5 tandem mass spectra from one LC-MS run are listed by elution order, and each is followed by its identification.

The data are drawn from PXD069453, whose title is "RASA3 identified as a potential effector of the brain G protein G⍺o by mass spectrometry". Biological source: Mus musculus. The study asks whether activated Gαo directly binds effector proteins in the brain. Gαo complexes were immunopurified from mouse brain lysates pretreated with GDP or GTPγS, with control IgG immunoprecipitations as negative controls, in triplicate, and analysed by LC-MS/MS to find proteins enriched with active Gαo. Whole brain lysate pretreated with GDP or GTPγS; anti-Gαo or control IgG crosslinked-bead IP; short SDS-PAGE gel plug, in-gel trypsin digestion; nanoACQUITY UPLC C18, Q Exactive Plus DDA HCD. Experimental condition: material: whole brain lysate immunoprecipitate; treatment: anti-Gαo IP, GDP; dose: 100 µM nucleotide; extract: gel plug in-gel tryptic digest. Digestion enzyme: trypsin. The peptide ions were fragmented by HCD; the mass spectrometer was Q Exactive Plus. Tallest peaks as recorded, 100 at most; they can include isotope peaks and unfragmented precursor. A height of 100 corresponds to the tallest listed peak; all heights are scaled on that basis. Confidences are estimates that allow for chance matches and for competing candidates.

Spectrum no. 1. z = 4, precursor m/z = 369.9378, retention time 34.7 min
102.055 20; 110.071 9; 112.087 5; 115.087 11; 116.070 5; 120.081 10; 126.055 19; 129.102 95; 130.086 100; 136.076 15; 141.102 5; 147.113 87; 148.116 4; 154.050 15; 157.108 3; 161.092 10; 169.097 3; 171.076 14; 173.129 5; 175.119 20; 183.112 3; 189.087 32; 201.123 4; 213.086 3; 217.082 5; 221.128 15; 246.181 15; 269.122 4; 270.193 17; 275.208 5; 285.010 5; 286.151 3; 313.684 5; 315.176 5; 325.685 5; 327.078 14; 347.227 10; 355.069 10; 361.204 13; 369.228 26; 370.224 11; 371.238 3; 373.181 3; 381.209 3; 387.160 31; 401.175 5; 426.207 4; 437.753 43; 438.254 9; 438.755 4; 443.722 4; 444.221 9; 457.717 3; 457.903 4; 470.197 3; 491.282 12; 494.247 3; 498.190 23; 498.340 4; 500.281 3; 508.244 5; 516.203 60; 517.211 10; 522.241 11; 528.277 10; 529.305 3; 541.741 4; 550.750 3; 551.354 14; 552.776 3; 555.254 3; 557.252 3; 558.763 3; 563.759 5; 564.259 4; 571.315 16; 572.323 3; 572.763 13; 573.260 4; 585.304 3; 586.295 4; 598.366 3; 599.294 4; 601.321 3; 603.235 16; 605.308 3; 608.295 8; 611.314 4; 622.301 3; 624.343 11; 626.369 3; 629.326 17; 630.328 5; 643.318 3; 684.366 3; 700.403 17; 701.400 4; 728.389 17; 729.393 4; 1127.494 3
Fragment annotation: 102.06 imm E; 112.09 imm R-NH3; 129.10 y1-H2O; 130.09 y1-NH3; 147.11 y1; 148.12 y1 13C; 189.09 a2; 217.08 b2; 246.18 y2; 347.23 y3; 373.18 b3; 381.21 y6 2+; 387.16 RDD internal; 401.18 ERD internal; 437.75 y7 2+; 438.25 y7 2+ 13C; 438.76 y7 2+ 13C2; 470.20 b4-H2O; 516.20 ERDD internal; 517.21 ERDD internal 13C; 528.28 LREE internal; 552.78 y9 2+; 603.24 b5; 605.31 y5
Assignment: SERDDLREETVK
Posterior probability: 99%
Modified residues: none
Error: +0.3 ppm
Intensity explained: 50%
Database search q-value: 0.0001
Neutral mass: 1475.722 Da
Order taken from the database: S1-E2

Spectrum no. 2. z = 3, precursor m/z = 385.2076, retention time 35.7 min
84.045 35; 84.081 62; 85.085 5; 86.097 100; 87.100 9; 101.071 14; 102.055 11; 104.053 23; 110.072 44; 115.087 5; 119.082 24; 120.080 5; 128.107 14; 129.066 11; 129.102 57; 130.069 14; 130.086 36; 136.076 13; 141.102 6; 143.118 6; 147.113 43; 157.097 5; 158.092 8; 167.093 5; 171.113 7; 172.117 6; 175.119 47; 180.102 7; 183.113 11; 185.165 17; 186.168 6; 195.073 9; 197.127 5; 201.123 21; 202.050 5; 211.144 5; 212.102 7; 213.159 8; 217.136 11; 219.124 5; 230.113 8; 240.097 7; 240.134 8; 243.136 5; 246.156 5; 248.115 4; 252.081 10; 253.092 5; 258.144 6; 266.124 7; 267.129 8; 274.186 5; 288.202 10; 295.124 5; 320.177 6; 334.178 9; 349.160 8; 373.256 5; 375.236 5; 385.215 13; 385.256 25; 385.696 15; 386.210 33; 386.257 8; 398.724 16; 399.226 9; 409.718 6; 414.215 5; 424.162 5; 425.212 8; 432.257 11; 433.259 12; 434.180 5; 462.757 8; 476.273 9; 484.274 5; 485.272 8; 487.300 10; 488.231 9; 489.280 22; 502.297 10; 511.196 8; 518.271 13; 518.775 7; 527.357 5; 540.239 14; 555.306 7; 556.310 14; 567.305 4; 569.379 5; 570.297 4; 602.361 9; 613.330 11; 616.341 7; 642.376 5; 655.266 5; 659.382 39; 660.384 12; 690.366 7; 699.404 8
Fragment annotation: 84.05 imm Q-NH3; 86.10 imm L/I; 87.10 imm L/I 13C; 101.07 imm Q; 110.07 imm H; 158.09 y1-NH3; 175.12 y1; 212.10 b2-H2O; 230.11 b2; 248.12 b5 2+; 266.12 AGH internal; 288.20 y2; 375.24 y3; 398.72 y7 2+; 399.23 y7 2+ 13C; 462.76 y9 2+; 489.28 y4; 518.27 y10-NH3 2+; 518.78 y10-NH3 2+ 13C; 602.36 y5; 659.38 y6; 660.38 y6 13C
Assignment: TQAGHGINSLR
Posterior probability: 99%
Modified residues: none
Error: +0.9 ppm
Intensity explained: 33%
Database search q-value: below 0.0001
Source protein: Protein cordon-bleu (Cobl, Q5NBX1)
Neutral mass: 1152.601 Da
Order taken from the database: T1-Q2, A3-G4

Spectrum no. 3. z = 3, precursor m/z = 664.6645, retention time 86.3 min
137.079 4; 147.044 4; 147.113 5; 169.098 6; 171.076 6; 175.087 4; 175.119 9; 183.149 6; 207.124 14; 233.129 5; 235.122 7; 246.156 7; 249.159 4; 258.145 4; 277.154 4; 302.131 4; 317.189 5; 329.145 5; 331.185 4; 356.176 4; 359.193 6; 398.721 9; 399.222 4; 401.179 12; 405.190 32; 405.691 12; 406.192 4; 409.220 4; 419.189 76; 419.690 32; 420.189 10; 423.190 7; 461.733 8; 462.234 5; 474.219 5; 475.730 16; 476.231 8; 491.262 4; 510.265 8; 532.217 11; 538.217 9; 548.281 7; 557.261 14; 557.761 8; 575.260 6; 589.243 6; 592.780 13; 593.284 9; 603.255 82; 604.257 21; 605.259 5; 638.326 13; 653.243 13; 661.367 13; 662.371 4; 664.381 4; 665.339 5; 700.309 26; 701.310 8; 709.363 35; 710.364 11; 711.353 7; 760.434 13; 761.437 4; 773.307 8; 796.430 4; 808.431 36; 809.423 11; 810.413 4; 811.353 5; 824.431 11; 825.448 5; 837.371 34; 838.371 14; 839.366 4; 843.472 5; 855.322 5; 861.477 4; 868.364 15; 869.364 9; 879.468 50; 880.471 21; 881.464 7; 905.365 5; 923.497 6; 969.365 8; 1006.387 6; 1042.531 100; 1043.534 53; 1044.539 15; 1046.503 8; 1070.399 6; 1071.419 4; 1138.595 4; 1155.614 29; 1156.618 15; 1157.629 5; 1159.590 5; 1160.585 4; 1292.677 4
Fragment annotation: 169.10 AP internal; 175.12 y1; 249.16 IY-CO internal; 277.15 IY internal; 302.13 b5 2+; 401.18 b3; 409.22 y3; 419.19 b7 2+; 419.69 b7 2+ 13C; 420.19 b7 2+ 13C2; 475.73 b8 2+; 476.23 b8 2+ 13C; 510.27 y4; 532.22 b4; 557.26 b9 2+; 557.76 b9 2+ 13C; 575.26 a5; 592.78 b10 2+; 593.28 b10 2+ 13C; 603.26 b5; 604.26 b5 13C; 605.26 b5 13C2; 638.33 y5; 700.31 b6; 701.31 b6 13C; 709.36 y6; 710.36 y6 13C; 808.43 y7; 837.37 b7; 838.37 b7 13C; 879.47 y8; 880.47 y8 13C; 1042.53 y9; 1043.53 y9 13C; 1044.54 y9 13C2; 1138.60 y10-NH3; 1155.61 y10; 1156.62 y10 13C; 1157.63 y10 13C2; 1292.68 y11
Assignment: REDMAPHIYAVAQTAYR
Posterior probability: 99%
Modified residues: none
Error: +1.7 ppm
Intensity explained: 67%
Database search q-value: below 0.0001
Source protein: Unconventional myosin-XVIIIa (Myo18a, Q9JMH9)
Neutral mass: 1990.972 Da
Order taken from the database: R1-D3, A15-Y16

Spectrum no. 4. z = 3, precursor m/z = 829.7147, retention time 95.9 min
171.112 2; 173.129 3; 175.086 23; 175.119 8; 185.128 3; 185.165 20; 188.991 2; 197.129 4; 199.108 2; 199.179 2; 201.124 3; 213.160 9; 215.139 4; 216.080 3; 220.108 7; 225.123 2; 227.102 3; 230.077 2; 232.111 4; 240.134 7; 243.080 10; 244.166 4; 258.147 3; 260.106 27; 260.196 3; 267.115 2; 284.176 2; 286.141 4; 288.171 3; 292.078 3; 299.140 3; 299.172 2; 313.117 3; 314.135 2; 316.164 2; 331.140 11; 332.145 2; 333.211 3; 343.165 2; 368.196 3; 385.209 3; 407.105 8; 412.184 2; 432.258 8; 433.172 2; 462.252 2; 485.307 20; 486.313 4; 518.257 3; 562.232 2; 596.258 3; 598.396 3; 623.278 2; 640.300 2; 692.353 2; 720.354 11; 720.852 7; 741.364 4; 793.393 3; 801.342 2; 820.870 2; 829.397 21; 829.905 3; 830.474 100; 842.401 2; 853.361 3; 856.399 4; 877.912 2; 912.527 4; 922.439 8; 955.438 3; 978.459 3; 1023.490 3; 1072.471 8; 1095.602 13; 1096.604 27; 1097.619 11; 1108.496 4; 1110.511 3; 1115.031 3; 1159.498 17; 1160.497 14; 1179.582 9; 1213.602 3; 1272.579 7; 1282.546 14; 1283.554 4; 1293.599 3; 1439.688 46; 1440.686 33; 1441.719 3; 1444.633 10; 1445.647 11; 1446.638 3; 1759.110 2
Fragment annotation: 232.11 a2; 260.11 b2; 314.14 ETT-H2O internal; 332.15 ETT internal; 333.21 y3; 407.11 C[Carbamidomethyl]MD internal; 462.25 y4; 518.26 PEYK internal; 692.35 y6; 720.35 y12 2+; 720.85 y12 2+ 13C; 793.39 y7; 877.91 y15 2+; 922.44 y8; 1213.60 y10; 1439.69 y12; 1440.69 y12 13C
Assignment: VC[Carbamidomethyl]MDLNDTVPEYKETTEESVK
Posterior probability: 90%
Modified residues: carbamidomethylation on C2
Error: +1.2 ppm
Intensity explained: 24%
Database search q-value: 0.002
Neutral mass: 2486.122 Da
Order taken from the database: V1-C2, M3-N6, D7-V9, P10-E11, Y12-K13, T16-E17, S19-K21

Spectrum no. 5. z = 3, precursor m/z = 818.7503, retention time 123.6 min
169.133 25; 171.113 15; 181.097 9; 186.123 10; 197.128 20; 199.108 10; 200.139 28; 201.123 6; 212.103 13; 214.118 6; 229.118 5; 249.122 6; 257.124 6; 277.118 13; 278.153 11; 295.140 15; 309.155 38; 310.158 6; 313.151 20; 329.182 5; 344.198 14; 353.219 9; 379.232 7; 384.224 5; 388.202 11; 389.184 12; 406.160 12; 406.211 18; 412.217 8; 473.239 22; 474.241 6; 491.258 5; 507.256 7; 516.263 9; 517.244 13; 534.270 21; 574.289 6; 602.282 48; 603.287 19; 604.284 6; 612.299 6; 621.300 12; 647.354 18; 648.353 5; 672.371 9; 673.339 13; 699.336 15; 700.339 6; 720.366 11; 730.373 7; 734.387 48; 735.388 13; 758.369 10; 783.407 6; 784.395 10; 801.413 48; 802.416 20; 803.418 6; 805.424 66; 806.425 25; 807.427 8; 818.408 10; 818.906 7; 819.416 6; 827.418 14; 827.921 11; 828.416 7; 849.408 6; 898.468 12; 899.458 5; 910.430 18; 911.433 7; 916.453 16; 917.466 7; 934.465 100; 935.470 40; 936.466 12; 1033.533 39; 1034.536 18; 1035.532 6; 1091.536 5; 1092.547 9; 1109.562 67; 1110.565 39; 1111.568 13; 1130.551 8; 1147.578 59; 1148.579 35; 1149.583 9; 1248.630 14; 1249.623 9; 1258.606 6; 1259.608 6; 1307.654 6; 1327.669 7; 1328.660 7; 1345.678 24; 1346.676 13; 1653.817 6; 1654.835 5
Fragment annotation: 169.13 PV-CO internal; 171.11 PT-CO internal; 181.10 PT-H2O internal; 186.12 NV-CO internal; 197.13 PV internal; 199.11 PT internal; 200.14 b2; 201.12 SL internal; 212.10 PN internal; 214.12 NV internal; 229.12 VE internal; 249.12 FE-CO internal; 257.12 QQ internal; 277.12 FE internal; 278.15 y2; 295.14 NPT-H2O internal; 309.16 PPN internal; 310.16 PPN internal 13C; 313.15 NPT internal; 329.18 SLQ internal; 344.20 PVF internal; 379.23 b4-NH3; 388.20 y3-H2O; 389.18 y3-NH3; 406.16 FEE internal; 406.21 y3; 412.22 PTNV internal; 473.24 PVFE internal; 474.24 PVFE internal 13C; 507.26 PPNPT internal; 516.26 y4-H2O; 517.24 y4-NH3; 534.27 y4; 574.29 y10 2+; 602.28 PVFEE internal; 603.29 PVFEE internal 13C; 612.30 PTNVEA internal; 621.30 PPNPTN internal; 647.35 y5; 648.35 y5 13C; 672.37 b6; 673.34 y12 2+; 699.34 PVFEEP internal; 700.34 PVFEEP internal 13C; 734.39 y6; 735.39 y6 13C; 783.41 b7-H2O; 784.40 b7-NH3; 801.41 b7; 802.42 b7 13C; 803.42 b7 13C2; 805.42 y7; 806.43 y7 13C; 807.43 y7 13C2; 827.42 y15 2+; 827.92 y15 2+ 13C; 828.42 y15 2+ 13C2; 898.47 b8; 916.45 y8-H2O; 934.47 y8; 935.47 y8 13C; 936.47 y8 13C2; 1033.53 y9; 1034.54 y9 13C; 1035.53 y9 13C2; 1092.55 b10-NH3; 1109.56 b10; 1110.57 b10 13C; 1111.57 b10 13C2; 1130.55 y10-NH3; 1147.58 y10; 1148.58 y10 13C; 1149.58 y10 13C2; 1248.63 y11; 1249.62 y11 13C; 1307.65 b12; 1327.67 y12-H2O; 1328.66 y12-NH3; 1345.68 y12; 1346.68 y12 13C; 1653.82 y15
Assignment: AKPVFEEPPNPTNVEASLQQMK
Posterior probability: 99%
Modified residues: none
Error: +1.2 ppm
Intensity explained: 91%
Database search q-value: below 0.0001
Source protein: Tropomodulin-2 (Tmod2, Q9JKK7)
Neutral mass: 2453.229 Da
Order taken from the database: A1-K2, P3-E6, P9-N10, M21-K22